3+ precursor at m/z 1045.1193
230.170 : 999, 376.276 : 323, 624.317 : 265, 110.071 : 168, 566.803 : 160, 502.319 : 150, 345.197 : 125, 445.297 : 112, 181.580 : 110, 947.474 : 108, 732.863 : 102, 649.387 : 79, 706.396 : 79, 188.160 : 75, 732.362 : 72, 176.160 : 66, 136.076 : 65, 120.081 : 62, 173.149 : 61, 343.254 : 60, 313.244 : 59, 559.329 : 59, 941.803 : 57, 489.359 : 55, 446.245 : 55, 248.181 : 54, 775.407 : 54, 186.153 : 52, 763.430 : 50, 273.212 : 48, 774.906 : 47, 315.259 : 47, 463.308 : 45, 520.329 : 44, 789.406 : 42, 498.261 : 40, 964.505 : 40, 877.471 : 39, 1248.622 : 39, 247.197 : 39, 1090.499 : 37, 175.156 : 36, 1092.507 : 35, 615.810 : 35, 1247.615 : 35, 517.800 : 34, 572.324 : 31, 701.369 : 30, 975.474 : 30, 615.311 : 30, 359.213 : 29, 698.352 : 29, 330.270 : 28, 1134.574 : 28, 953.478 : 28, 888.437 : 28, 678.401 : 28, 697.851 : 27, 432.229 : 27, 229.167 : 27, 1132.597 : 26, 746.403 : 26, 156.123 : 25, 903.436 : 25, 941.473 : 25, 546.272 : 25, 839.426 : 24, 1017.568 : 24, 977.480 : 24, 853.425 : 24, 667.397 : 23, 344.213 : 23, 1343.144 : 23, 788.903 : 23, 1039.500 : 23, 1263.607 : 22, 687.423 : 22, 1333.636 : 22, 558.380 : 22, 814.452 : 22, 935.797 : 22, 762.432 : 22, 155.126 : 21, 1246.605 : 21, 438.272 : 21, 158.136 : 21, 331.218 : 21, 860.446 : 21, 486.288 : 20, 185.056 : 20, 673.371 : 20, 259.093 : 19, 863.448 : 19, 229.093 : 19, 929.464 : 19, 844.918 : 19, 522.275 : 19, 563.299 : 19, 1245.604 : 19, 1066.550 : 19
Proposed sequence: (+229.16)-DSNK(+229.16)NDDFS(+79.97)LES(+79.97)TSNNFGS(+79.97)K(+229.16)
Match probability: 35%
Not ruled out: (+229.16)-DSNK(+229.16)NDDFS(+79.97)LEST(+79.97)SNNFGS(+79.97)K(+229.16) (confidence 25%); (+229.16)-DSNK(+229.16)NDDFS(+79.97)LES(+79.97)TS(+79.97)NNFGSK(+229.16) (confidence 15%); (+229.16)-DSNK(+229.16)NDDFS(+79.97)LEST(+79.97)S(+79.97)NNFGSK(+229.16) (confidence 15%)
The site of the modification is ambiguous.
Protein's organism: Plasmodium falciparum
Neutral mass: 3132.336 Da
Marked peaks, assuming the first:
* 120.081 = imm(F)
* 230.170 = tag ion
* 345.197 = b1
* 376.276 = y1
* 432.229 = b2
* 445.297 = y2-H3PO4
* 502.319 = y3-H3PO4
* 546.272 = b3
* 566.803 = b6++
* 615.311 = b7-H2O++
* 615.810 = b7-NH3++
* 624.317 = b7++
* 649.387 = y4-H3PO4
* 697.851 = b8++
* 698.352 = b8++ 13C
* 732.362 = b9-H3PO4++
* 732.863 = b9-H3PO4++ 13C
* 763.430 = y5-H3PO4
* 788.903 = b10-H3PO4++
* 789.406 = b10-H3PO4++ 13C
* 853.425 = b11-H3PO4++
* 877.471 = y6-H3PO4
* 964.505 = y7-H3PO4
* 1017.568 = b5
* 1132.597 = b6
* 1247.615 = b7
* 1248.622 = b7 13C

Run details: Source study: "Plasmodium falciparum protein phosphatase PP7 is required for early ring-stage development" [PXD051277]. The material is from Plasmodium falciparum 3D7. Sample conditions: strain: 3D7 DiCre PP7-HA:loxP; material: schizonts (saponin-lysed parasite pellet); medium: RPMI 1640 with Albumax II in human erythrocytes; extract: SMOAC phosphopeptide enrichment, basic reversed-phase fractionation; tmt channels: vehicle (DMSO) vs rapamycin-induced PP7 disruption, 5 each; fraction: fraction 4. The proteins underwent trypsin digestion. These are HCD spectra acquired on Orbitrap Eclipse.